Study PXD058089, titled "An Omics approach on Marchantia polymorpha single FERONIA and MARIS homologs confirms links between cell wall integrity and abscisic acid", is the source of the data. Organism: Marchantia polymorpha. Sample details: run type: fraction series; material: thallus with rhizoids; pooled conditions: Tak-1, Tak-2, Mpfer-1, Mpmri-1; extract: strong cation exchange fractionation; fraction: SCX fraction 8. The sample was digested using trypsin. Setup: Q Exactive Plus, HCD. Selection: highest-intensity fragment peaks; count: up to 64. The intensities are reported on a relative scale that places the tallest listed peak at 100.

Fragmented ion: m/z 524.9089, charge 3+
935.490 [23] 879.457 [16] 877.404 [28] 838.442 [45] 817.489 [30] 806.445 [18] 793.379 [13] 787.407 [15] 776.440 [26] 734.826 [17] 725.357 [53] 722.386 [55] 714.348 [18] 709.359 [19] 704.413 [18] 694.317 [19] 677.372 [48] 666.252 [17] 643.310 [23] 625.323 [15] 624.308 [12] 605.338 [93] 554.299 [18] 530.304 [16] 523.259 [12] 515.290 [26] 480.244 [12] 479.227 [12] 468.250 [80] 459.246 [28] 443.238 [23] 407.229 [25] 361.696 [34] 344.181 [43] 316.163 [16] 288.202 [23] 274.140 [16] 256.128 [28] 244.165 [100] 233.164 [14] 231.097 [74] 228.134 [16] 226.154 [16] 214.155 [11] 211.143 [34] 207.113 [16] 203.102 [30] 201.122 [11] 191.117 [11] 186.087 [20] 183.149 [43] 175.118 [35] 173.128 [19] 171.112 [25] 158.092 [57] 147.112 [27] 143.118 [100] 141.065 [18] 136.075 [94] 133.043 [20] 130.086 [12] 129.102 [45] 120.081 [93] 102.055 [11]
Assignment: NAC[Carbamidomethyl]DKFDPAFYPK
Assignment confidence: high
PTMs: carbamidomethylation on C3
Precursor error: -1.9 ppm
Precursor neutral mass: 1571.705 Da
Order not shown by the fragments: N1-A2, C3-D7, P8-A9
What each peak is:
935.490 [23](?) 879.457 [16](?) 877.404 [28](?) 838.442 [45](?) 817.489 [30](?) 806.445 [18](?) 793.379 [13](?) 787.407 [15](?) 776.440 [26](?) 734.826 [17](?) 725.357 [53](?) 722.386 [55](y6) 714.348 [18](?) 709.359 [19](?) 704.413 [18](?) 694.317 [19](y11^2) 677.372 [48](?) 666.252 [17](?) 643.310 [23](?) 625.323 [15](?) 624.308 [12](?) 605.338 [93](?) 554.299 [18](y4) 530.304 [16](?) 523.259 [12](?) 515.290 [26](?) 480.244 [12](?) 479.227 [12](internal PAFY) 468.250 [80](?) 459.246 [28](?) 443.238 [23](?) 407.229 [25](y3) 361.696 [34](y6^2) 344.181 [43](?) 316.163 [16](internal PAF) 288.202 [23](?) 274.140 [16](?) 256.128 [28](?) 244.165 [100](y2) 233.164 [14](?) 231.097 [74](?) 228.134 [16](?) 226.154 [16](y2-H2O) 214.155 [11](?) 211.143 [34](?) 207.113 [16](?) 203.102 [30](?) 201.122 [11](?) 191.117 [11](?) 186.087 [20](b2) 183.149 [43](?) 175.118 [35](?) 173.128 [19](?) 171.112 [25](?) 158.092 [57](a2) 147.112 [27](y1) 143.118 [100](?) 141.065 [18](?) 136.075 [94](immonium Y) 133.043 [20](immonium C(cam)) 130.086 [12](y1-NH3) 129.102 [45](y1-H2O) 120.081 [93](immonium F) 102.055 [11](?)
Another precursor seems to contribute: LPLTNTFSR, 2+, precursor 524.79. Ions: 175.118 [y1], 211.143 [b2], 624.308 [y5], 725.357 [y6], 838.442 [y7], 935.490 [y8]